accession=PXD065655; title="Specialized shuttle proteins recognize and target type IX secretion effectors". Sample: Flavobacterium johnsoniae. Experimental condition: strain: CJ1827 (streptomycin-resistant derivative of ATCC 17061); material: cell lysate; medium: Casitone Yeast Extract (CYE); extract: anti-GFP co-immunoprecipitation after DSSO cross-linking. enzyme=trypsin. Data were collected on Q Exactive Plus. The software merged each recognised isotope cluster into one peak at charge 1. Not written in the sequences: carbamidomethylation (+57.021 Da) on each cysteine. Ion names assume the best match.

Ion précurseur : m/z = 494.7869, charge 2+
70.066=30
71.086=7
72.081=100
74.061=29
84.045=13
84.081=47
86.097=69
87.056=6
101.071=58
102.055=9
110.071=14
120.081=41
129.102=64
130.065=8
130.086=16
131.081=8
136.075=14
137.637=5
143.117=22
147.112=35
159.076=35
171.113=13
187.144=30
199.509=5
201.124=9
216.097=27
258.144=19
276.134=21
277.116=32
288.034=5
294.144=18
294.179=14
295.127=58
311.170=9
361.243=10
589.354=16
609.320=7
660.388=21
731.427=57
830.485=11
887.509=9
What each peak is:
m/z 147.112: y1
m/z 361.243: y3
m/z 589.354: y5
m/z 660.388: y6
m/z 731.427: y7
m/z 887.509: y9
m/z 159.076: b2
m/z 258.144: b3
m/z 129.102: y1-H2O
m/z 130.086: y1-NH3
m/z 311.170: b4-H2O
m/z 74.061: a1
m/z 131.081: a2
m/z 143.117: internal-VA-CO
m/z 171.113: internal-VA
m/z 72.081: imm. V
m/z 84.045: imm. E-H2O
m/z 84.081: imm. K-NH3
m/z 86.097: imm. L/I
m/z 102.055: imm. E
Leading candidate: TGVAAVETIK
Certainty: 0.99
Modified residues: none
Molecular formula: C43H77N11O15
Monoisotopic mass: 987.5601 Da
Intensity explained: 59%
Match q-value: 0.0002
Protein: Glycerophosphoryl diester phosphodiesterase (SAMN05444388_10455, A0A1M5M5M3)